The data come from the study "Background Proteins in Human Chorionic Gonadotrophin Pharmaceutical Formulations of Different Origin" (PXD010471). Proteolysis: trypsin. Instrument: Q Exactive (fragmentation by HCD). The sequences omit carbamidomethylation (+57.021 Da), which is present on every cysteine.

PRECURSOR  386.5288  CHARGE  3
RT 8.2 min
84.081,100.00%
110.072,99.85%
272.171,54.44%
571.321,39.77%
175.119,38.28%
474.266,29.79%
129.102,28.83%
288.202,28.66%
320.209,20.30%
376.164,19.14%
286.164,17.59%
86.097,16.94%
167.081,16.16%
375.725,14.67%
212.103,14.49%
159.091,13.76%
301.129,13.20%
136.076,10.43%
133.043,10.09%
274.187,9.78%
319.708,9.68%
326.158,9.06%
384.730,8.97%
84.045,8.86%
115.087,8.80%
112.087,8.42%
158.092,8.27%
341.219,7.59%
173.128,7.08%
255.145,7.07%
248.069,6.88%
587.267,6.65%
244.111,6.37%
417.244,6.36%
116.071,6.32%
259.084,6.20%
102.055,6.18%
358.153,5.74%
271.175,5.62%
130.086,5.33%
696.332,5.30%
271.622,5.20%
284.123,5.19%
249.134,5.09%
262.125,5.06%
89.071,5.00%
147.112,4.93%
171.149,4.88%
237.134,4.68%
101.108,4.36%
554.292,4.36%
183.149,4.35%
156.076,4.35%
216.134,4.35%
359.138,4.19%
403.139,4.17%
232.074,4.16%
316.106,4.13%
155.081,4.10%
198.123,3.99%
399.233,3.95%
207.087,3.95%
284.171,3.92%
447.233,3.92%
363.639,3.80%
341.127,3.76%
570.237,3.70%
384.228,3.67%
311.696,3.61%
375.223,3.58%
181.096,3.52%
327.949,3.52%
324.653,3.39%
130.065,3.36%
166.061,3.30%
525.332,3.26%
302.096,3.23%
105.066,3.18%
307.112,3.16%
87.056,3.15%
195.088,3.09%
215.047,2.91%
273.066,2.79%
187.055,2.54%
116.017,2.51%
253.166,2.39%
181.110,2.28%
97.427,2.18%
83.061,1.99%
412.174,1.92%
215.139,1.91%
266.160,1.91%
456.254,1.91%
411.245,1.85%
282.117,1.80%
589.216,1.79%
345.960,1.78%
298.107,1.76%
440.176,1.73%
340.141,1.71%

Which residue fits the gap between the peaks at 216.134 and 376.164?
The gap equals 160.030 and corresponds to cysteine (C) with carbamidomethylation, which has a residue mass of 160.031.

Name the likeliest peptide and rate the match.
  KSCPNPGEIR - 0.99

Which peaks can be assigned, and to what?
immonium E-H2O 84.045, immonium K-NH3 84.081, immonium L/I 86.097, immonium N 87.056, a1 101.108, immonium E 102.055, immonium R-NH3 112.087, immonium C(cam) 133.043, y1-NH3 158.092, y1 175.119, b2-H2O 198.123, b2 216.134, y2-NH3 271.175, internal PGE 284.123, y5++ 286.164, y2 288.202, b3-H2O 358.153, b3-NH3 359.138, b3 376.164, y3-H2O 399.233, y3 417.244, y4-H2O 456.254, y4 474.266, y5-NH3 554.292, b5-NH3 570.237, y5 571.321

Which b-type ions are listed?
b2 and b3.

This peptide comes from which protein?
Complement decay-accelerating factor (CD55, P08174), residues 161 to 170.

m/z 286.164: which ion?
m/z 286.164 corresponds to y5++, i.e. the last 5 residues (PGEIR), charge 2+.

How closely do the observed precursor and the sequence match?
Error in ppm: -1.1 (calculated m/z 386.5292).